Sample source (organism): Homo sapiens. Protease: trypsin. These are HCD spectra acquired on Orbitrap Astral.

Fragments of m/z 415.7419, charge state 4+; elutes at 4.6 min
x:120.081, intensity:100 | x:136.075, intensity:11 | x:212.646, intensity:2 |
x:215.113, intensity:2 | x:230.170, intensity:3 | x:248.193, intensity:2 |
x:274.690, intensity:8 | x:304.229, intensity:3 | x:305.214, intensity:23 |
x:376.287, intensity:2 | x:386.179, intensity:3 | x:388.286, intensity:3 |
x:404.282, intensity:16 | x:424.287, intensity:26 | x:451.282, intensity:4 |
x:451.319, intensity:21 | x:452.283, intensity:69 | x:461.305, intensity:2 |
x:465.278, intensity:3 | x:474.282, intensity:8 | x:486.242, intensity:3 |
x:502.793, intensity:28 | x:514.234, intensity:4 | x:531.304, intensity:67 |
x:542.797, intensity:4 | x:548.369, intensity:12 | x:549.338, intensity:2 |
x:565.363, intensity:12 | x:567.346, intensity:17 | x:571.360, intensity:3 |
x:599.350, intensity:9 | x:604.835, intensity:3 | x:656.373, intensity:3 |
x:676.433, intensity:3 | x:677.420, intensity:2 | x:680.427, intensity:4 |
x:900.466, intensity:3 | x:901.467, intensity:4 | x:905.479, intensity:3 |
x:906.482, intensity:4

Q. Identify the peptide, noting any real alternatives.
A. (+304.21)-FFGGDRGAPK(+304.21)
Conf.: confident, 99%
Alternative assignments: none found

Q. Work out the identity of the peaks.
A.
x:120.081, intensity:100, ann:immonium F | x:136.075, intensity:11, ann:? | x:212.646, intensity:2, ann:? |
x:215.113, intensity:2, ann:? | x:230.170, intensity:3, ann:? | x:248.193, intensity:2, ann:? |
x:274.690, intensity:8, ann:y2^2 | x:304.229, intensity:3, ann:? | x:305.214, intensity:23, ann:intact tag |
x:376.287, intensity:2, ann:? | x:386.179, intensity:3, ann:internal-GGDR | x:388.286, intensity:3, ann:? |
x:404.282, intensity:16, ann:? | x:424.287, intensity:26, ann:a1 | x:451.282, intensity:4, ann:? |
x:451.319, intensity:21, ann:y1 | x:452.283, intensity:69, ann:b1 | x:461.305, intensity:2, ann:? |
x:465.278, intensity:3, ann:y6-18^2 | x:474.282, intensity:8, ann:y6^2 | x:486.242, intensity:3, ann:? |
x:502.793, intensity:28, ann:y7^2 | x:514.234, intensity:4, ann:? | x:531.304, intensity:67, ann:y8^2 |
x:542.797, intensity:4, ann:? | x:548.369, intensity:12, ann:y2 | x:549.338, intensity:2, ann:? |
x:565.363, intensity:12, ann:? | x:567.346, intensity:17, ann:? | x:571.360, intensity:3, ann:a2 |
x:599.350, intensity:9, ann:b2 | x:604.835, intensity:3, ann:y9^2 | x:656.373, intensity:3, ann:b3 |
x:676.433, intensity:3, ann:y4 | x:677.420, intensity:2, ann:? | x:680.427, intensity:4, ann:? |
x:900.466, intensity:3, ann:? | x:901.467, intensity:4, ann:? | x:905.479, intensity:3, ann:? |
x:906.482, intensity:4, ann:?

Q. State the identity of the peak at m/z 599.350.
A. Ion b2 is the peak at m/z 599.350: the first 2 residues (FF), charge 1+.